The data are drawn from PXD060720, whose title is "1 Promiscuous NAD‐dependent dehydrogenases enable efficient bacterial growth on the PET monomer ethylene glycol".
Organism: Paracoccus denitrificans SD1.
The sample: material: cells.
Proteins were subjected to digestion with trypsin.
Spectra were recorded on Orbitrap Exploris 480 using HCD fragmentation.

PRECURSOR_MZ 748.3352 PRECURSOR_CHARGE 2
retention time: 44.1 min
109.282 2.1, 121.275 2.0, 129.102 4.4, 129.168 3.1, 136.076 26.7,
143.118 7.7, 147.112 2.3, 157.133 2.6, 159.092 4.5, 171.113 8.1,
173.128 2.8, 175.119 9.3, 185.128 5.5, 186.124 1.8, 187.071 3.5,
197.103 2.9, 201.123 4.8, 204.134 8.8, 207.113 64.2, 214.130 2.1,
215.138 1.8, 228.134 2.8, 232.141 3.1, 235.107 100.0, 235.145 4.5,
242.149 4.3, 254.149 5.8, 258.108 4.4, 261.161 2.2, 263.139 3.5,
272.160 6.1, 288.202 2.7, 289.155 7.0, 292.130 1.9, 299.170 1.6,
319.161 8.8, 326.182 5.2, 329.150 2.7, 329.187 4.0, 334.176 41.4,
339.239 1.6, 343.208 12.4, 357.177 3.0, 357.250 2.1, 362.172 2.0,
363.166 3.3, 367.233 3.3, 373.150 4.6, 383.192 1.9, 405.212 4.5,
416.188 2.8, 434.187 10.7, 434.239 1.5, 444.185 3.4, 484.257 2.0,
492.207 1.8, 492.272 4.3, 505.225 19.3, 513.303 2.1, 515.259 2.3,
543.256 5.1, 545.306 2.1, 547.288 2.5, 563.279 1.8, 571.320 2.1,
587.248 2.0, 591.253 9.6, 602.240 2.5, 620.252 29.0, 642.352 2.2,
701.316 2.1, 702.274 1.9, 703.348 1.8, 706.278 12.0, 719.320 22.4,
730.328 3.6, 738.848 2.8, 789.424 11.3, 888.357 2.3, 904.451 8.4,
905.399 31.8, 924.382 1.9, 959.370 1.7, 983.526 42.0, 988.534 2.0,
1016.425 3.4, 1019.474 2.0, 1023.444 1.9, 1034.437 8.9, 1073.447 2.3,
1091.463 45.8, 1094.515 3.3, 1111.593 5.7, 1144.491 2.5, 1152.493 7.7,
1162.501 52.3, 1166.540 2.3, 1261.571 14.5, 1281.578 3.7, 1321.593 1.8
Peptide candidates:
  AYVAGEWVDADDGK (secure)
Modifications: none; Elemental formula: C66H94N16O24; Precursor mass error: -4.6 ppm; Share of listed intensity explained: 67%; Bond coverage: 12 of 13; Organism: Paracoccus denitrificans; Measured neutral mass: 1494.656 Da
Identified fragments: 129.102 = y1-H2O, 136.076 = Y immonium, 143.118 = internal-VA-CO, 147.112 = y1, 159.092 = W immonium, 171.113 = internal-VA, 186.124 = y2-H2O, 187.071 = internal-GE, 204.134 = y2, 207.113 = a2, 228.134 = internal-VAG, 235.107 = b2, 235.145 = internal-YV-CO, 258.108 = internal-AGE, 263.139 = internal-YV, 319.161 = y3, 334.176 = b3, 357.177 = internal-VAGE, 373.150 = internal-GEW, 405.212 = b4, 434.187 = y4, 444.185 = internal-AGEW, 505.225 = y5, 602.240 = y6-H2O, 620.252 = y6, 701.316 = y7-H2O, 719.320 = y7, 905.399 = y8, 1016.425 = y9-H2O, 1034.437 = y9, 1073.447 = y10-H2O, 1091.463 = y10, 1144.491 = y11-H2O, 1162.501 = y11, 1261.571 = y12
Likely also present: LASLQPQNVQEIR (2+, m/z 748.41): 175.119 = y1, 185.128 = b2, 272.160 = b3, 288.202 = y2, 513.303 = b5, 545.306 = y4, 983.526 = y8